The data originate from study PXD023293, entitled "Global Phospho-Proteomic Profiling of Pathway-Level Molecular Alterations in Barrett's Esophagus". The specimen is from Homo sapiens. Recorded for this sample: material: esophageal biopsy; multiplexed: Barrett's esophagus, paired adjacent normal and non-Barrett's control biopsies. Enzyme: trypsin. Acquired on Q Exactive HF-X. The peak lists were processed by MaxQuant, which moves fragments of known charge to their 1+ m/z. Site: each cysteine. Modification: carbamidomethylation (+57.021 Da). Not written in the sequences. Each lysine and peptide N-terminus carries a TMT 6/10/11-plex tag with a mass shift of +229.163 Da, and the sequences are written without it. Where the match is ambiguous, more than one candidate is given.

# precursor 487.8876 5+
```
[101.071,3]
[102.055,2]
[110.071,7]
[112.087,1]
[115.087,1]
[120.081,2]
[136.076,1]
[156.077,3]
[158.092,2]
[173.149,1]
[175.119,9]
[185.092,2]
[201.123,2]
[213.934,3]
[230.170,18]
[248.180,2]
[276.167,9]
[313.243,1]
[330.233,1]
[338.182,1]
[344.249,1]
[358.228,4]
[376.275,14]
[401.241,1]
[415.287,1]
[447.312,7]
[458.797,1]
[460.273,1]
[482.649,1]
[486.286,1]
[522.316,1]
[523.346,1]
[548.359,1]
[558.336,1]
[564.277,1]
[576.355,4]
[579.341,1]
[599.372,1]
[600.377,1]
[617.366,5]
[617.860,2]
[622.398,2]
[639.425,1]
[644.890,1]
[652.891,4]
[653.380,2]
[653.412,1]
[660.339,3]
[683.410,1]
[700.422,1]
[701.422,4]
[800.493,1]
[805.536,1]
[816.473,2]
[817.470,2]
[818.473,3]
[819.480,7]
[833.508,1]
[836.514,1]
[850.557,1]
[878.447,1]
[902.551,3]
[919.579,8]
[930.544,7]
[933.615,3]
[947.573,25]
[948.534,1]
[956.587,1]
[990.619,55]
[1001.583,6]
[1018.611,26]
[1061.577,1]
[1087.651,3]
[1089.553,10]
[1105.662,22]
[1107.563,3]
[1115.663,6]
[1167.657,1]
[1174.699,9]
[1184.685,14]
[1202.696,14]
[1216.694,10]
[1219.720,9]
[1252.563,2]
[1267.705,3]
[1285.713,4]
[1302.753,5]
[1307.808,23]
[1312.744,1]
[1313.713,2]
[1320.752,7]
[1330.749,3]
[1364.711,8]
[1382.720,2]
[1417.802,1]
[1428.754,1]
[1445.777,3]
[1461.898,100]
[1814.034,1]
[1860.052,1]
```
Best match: RPRPPNAPSQDGKEAK
Estimated probability: 0.99
Close rivals: nothing close
Modifications: only the fixed ones
Elemental formula: C97[13C]12H182N29[15N]3O30
Calculated monoisotopic mass: 2434.4013 Da
Mass error: +0.1 ppm
Bond coverage: 11 of 15
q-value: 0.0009
Protein match: Y-box-binding protein 3 (YBX3, P16989)
Residues: 338-353
Residues whose order the peaks leave open: R1-R3, P4-N6
Fragment assignments:
- 101.071: Q immonium
- 102.055: E immonium
- 112.087: R-NH3 immonium
- 185.092: internal PS
- 230.170: intact tag
- 376.275: y1
- 415.287: internal GK
- 447.312: y2
- 458.797: y4-NH3++
- 558.336: b8++
- 564.277: internal PPNAPS
- 576.355: y3
- 617.366: y7++
- 622.398: b3-NH3
- 639.425: b3
- 919.579: a6
- 933.615: y4
- 947.573: b6
- 990.619: a7
- 1001.583: b7-NH3
- 1018.611: b7
- 1087.651: y6-H2O
- 1105.662: y6
- 1115.663: b8
- 1174.699: a9
- 1184.685: b9-H2O
- 1202.696: b9
- 1216.694: y7-NH3
- 1302.753: y8-H2O
- 1312.744: b10-H2O
- 1320.752: y8
- 1330.749: b10
- 1417.802: y9
- 1428.754: b11-NH3
- 1445.777: b11
- 1860.052: b13